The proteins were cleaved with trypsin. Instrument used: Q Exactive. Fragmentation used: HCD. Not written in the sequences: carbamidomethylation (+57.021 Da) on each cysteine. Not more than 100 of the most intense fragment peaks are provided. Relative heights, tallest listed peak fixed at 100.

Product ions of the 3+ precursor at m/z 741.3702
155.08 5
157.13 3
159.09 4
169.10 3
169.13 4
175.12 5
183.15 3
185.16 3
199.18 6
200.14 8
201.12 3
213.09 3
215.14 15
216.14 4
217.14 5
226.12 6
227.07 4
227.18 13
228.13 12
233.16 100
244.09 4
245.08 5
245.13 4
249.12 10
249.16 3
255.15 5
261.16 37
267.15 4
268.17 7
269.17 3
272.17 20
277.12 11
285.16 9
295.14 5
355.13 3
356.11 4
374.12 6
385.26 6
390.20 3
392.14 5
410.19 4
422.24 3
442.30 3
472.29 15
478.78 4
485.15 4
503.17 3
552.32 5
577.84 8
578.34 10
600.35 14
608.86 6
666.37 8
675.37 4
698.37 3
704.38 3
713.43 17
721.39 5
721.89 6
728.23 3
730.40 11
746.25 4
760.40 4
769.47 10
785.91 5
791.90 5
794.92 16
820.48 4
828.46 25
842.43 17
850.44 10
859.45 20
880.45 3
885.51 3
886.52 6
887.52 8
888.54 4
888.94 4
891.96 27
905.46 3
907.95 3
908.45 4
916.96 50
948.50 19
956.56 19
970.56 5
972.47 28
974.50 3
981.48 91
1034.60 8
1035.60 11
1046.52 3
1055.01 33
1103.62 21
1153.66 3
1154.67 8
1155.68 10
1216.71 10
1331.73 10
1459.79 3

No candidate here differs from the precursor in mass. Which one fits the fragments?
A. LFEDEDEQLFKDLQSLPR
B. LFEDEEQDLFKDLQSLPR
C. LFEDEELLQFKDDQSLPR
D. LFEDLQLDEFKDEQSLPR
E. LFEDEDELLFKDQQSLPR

Choice B, LFEDEEQDLFKDLQSLPR.

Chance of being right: 99%
Peaks accounted for: 233.16: a2, 981.48: y16 2+, 916.96: y15 2+, 261.16: b2, 1055.01: y17 2+, 972.47: y16-H2O 2+, 828.46: y7, 1103.62: y9, 272.17: y2, 956.56: y8, 713.43: y6, 794.92: y13 2+, 472.29: y4, 600.35: y5, 228.13: y4-NH3 2+, 730.40: y12 2+, 277.12: int FE, 249.12: int FE-CO, 1216.71: y10, 850.44: y14-H2O 2+, 1331.73: y11, 666.37: y11 2+, 374.12: int EDE, 385.26: y3, 608.86: y10 2+, 721.89: y12-NH3 2+, 255.15: y2-NH3, 175.12: y1, 785.91: y13-H2O 2+, 392.14: int FED, 245.08: int ED, 552.32: y9 2+, 721.39: y12-H2O 2+, 908.45: y15-NH3 2+, 478.78: y8 2+, 356.11: int EDE-H2O, 227.07: int ED-H2O, 244.09: int QD, 201.12: int SL, 1459.79: y12, 390.20: b3, 907.95: y15-H2O 2+